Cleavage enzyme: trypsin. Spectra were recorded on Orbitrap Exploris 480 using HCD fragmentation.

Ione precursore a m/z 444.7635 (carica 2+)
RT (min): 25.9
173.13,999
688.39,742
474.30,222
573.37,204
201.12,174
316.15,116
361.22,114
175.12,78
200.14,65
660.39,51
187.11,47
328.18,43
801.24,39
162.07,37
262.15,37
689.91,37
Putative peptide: SIDVIVSR
Confidence: 90%
Monoisotopic mass: 887.5076 Da; Precursor error: +5.4 ppm; Intensity explained: 92%; Residues whose order the peaks leave open: S1-I2
Fragment assignments: y1 (175.12), y2 (262.15), y3 (361.22), y4 (474.30), y5 (573.37), y6 (688.39), b2 (201.12), b3 (316.15), a2 (173.13), internal-VS (187.11), internal-IDV (328.18)